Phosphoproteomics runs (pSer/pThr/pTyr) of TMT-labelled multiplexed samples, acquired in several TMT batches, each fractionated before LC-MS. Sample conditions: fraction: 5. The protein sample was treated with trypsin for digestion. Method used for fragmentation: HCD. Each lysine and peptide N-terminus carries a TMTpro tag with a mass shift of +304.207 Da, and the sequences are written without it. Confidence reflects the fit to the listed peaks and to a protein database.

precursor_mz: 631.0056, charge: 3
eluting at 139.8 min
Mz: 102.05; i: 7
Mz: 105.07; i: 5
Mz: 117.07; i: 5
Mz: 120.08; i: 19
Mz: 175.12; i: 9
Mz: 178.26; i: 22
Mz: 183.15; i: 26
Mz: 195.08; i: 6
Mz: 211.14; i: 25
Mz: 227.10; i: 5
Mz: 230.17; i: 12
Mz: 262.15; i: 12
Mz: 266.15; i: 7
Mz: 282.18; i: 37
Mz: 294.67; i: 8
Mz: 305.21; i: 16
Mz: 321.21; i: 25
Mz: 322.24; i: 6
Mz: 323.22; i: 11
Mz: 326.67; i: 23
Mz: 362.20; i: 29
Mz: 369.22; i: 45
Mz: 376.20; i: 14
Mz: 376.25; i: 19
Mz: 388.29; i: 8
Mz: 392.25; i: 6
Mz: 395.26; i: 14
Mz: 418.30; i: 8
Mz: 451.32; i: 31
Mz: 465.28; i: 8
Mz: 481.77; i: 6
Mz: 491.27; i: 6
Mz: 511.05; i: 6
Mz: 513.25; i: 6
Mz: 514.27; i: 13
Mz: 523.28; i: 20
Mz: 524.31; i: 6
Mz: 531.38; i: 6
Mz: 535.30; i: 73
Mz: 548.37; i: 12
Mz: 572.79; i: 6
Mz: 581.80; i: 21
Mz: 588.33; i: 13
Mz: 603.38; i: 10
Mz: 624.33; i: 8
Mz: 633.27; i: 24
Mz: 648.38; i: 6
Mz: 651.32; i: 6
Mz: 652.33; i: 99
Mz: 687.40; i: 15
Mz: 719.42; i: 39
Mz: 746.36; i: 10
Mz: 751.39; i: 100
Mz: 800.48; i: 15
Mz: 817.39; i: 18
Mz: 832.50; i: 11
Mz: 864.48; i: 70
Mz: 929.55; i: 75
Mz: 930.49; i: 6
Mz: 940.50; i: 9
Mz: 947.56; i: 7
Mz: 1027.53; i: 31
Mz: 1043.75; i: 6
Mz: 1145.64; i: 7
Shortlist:
1. AM[Oxidation]EVLPLALPS[Phospho]PPR: 99%
Modified residues: oxidation on M2 and phosphorylation on S11
Precursor error: -3.2 ppm
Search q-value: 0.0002
Precursor neutral mass: 1889.995 Da
Ion assignments: 102.05 imm. E; 175.12 y1; 183.15 int(LP-CO); 211.14 int(LP); 282.18 int(PLA); 305.21 whole tag; 369.22 y3; 376.25 b1; 395.26 int(LPLA); 465.28 y9-H3PO4++; 514.27 y9++; 523.28 b2; 535.30 y5-H3PO4; 588.33 b3-CH4SO; 624.33 a3; 633.27 y5; 648.38 y6-H3PO4; 652.33 b3; 687.40 b4-CH4SO; 719.42 y7-H3PO4; 746.36 y6; 751.39 b4; 800.48 b5-CH4SO; 817.39 y7; 832.50 y8-H3PO4; 864.48 b5; 929.55 y9-H3PO4; 1027.53 y9; 1145.64 b8